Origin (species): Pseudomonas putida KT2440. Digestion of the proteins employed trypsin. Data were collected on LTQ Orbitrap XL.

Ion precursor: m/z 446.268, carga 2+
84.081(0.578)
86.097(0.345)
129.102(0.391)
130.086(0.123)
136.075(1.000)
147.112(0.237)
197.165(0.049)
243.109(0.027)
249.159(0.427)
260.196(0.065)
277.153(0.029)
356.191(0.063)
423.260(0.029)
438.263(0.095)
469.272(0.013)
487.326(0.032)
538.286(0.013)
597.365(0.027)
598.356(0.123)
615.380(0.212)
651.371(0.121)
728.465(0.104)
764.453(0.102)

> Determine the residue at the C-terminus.
Residue: lysine (K).

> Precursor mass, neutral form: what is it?
Mass (neutral) 890.521 Da, computed as (m/z − 1.00728) × 2.

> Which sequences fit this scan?
YLQNLLK - 98%

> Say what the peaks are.
84.08 = K-NH3 immonium, 86.10 = L/I immonium, 129.10 = y1-H2O+, 130.09 = y1-NH3+, 136.08 = Y immonium, 147.11 = y1+, 243.11 = internal QN, 249.16 = a2+, 260.20 = y2+, 277.15 = b2+, 356.19 = internal LQN, 469.27 = internal LQNL, 487.33 = y4+, 598.36 = y5-NH3+, 615.38 = y5+, 728.47 = y6+

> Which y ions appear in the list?
y1, y2, y4, y5 and y6.

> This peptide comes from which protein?
Glucose-1-phosphate thymidylyltransferase (rfbA, Q88LZ3), residues 283 to 289.

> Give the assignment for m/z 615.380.
The identity of the m/z 615.380 peak is y5+: the last 5 residues (QNLLK), charge 1+.